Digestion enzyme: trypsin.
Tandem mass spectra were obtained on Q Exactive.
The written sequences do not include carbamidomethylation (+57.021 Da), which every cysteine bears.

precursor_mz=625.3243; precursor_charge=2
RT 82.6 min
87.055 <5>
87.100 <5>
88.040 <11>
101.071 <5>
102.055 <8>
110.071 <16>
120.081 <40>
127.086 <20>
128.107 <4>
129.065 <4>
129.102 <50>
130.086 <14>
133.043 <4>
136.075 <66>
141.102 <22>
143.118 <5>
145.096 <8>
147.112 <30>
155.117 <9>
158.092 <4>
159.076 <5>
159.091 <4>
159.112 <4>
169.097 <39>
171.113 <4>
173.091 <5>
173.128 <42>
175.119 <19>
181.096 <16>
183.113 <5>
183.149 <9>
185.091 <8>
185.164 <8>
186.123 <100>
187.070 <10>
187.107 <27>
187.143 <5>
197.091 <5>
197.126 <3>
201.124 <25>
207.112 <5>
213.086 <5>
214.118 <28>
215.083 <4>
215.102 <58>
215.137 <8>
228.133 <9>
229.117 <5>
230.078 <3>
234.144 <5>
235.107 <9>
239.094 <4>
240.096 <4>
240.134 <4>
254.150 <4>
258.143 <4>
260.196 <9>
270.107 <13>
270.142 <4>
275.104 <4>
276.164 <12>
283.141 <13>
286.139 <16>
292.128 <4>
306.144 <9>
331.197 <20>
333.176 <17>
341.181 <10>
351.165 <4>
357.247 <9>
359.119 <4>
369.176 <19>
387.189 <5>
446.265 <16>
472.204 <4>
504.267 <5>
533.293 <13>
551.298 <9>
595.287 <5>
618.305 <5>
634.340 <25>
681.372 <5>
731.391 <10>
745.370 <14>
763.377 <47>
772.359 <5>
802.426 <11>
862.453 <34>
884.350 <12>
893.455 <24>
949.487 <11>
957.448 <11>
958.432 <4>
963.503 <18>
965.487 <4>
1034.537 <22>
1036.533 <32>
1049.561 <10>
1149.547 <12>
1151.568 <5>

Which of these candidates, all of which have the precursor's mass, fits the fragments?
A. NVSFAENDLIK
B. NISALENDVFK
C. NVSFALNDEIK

NVSFALNDEIK, labeled C. Matched ions (b and y): 7 for A, 2 for B and 9 for C.

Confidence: very strong, 99%
Peak annotations: 147.112 = y1; 260.196 = y2; 504.267 = y4; 618.305 = y5; 731.391 = y6; 802.426 = y7; 949.487 = y8; 1036.533 = y9; 214.118 = b2; 129.102 = y1-H2O; 130.086 = y1-NH3; 197.091 = b2-NH3; 283.141 = b3-H2O; 87.055 = a1; 186.123 = a2; 306.144 = SFA internal; 359.119 = NDE internal; 472.204 = LNDE internal; 88.040 = imm. D; 102.055 = imm. E; 120.081 = imm. F
Probable co-eluting peptide: VDATVETSLGEK (2+), giving 215.102 = b2; 286.139 = b3; 333.176 = y3; 387.189 = b4; 533.293 = y5; 634.340 = y6; 763.377 = y7; 862.453 = y8; 1034.537 = y10